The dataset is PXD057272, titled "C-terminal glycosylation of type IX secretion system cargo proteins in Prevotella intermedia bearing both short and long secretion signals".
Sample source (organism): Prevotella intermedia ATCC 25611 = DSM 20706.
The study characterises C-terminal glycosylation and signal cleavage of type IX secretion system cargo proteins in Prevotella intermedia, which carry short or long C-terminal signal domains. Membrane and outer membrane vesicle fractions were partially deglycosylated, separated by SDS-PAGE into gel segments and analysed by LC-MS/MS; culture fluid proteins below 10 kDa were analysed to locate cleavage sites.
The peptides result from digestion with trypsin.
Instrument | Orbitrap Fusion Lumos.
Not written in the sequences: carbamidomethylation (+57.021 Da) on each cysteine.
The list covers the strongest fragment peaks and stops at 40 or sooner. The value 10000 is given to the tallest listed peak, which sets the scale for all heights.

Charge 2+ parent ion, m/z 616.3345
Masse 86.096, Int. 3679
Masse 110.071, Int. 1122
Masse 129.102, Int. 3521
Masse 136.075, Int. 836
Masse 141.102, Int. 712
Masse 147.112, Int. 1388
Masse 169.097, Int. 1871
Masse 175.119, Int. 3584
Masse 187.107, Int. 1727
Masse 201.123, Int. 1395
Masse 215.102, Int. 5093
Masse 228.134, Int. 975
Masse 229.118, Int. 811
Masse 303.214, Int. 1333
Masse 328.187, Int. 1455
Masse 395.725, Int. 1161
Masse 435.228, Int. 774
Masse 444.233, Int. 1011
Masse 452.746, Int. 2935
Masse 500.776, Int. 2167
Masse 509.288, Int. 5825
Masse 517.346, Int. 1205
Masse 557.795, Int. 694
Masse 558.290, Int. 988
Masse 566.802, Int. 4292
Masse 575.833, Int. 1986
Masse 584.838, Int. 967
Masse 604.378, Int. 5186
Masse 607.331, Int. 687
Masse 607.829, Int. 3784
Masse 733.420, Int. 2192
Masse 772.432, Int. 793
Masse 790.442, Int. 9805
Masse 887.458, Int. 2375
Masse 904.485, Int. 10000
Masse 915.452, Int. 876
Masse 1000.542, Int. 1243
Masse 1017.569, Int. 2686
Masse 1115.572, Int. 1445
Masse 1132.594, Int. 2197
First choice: VDLNGESTIKR (confidence 99%)
Mods: none | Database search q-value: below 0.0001 | Residues the ladder does not order: T8-I9
Annotated peaks:
175.119  y1
303.214  y2
517.346  y4
604.378  y5
733.420  y6
790.442  y7
395.725  y7 2+
904.485  y8
452.746  y8 2+
1017.569  y9
509.288  y9 2+
1132.594  y10
566.802  y10 2+
215.102  b2
328.187  b3
772.432  y7-H2O
887.458  y8-NH3
444.233  y8-NH3 2+
1000.542  y9-NH3
500.776  y9-NH3 2+
1115.572  y10-NH3
557.795  y10-H2O 2+
558.290  y10-NH3 2+
187.107  a2
607.331  p-H2O 2+
201.123  int. DL-CO
228.134  int. LN
229.118  int. DL
86.096  imm L/I